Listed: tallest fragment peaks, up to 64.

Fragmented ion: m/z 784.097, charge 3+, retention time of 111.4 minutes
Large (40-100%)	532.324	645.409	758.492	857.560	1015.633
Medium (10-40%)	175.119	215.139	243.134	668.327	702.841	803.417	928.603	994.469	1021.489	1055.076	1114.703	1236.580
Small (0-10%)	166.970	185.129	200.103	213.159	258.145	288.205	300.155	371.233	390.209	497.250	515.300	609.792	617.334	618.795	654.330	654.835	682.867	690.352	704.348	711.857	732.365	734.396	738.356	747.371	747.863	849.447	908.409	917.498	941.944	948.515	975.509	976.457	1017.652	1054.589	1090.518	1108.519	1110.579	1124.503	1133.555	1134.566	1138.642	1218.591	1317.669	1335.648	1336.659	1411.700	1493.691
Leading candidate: LEGADLDHGLSQVSAVILPFIR (99%)
Molecular formula: C106H172N28O32
Calculated monoisotopic mass: 2349.2692 Da
Bonds covered: 14 of 21
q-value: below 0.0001
Organism: Paracoccus denitrificans
Neutral mass: 2349.269 Da
Order not fixed by the main ion series: L1-E2, A4-G9, P19-F20
Annotated peaks:
| m/z | ion |
|---|---|
| 758.492 | y6 |
| 532.324 | y4 |
| 857.560 | y7 |
| 1015.633 | y9 |
| 645.409 | y5 |
| 928.603 | y8 |
| 243.134 | b2 |
| 215.139 | a2 |
| 1236.580 | b12 |
| 702.841 | b14-H2O 2+ |
| 175.119 | y1 |
| 668.327 | b13 2+ |
| 1021.489 | b10 |
| 1114.703 | y10 |
| 300.155 | b3 |
| 738.356 | b15-H2O 2+ |
| 908.409 | b9 |
| 618.795 | b12 2+ |
| 1336.659 | b13 M+1 |
| 747.371 | b15 2+ |
| 1335.648 | b13 |
| 1108.519 | b11 |
| 1054.589 | y20 2+ |
| 1218.591 | b12-H2O |
| 1090.518 | b11-H2O |
| 609.792 | b12-H2O 2+ |
| 711.857 | b14 2+ |
| 1317.669 | b13-H2O |
| 1110.579 | y21-NH3 2+ |
| 288.205 | y2 |
| 515.300 | y4-NH3 |
| 258.145 | internal GLS |
| 213.159 | internal VI |
| 371.233 | y6-NH3 2+ |
Another precursor seems to contribute: RGELAFGTVDSWLIWNLTGGR/3 at m/z 783.41, with y4 390.209, y6 617.334, y7 803.417, b11 1133.555

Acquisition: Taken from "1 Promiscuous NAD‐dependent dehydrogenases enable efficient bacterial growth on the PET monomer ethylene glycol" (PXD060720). Organism(s): Paracoccus denitrificans SD1. Sample conditions: material: cells. Peptides were generated by digestion with trypsin. Setup: Orbitrap Exploris 480, HCD.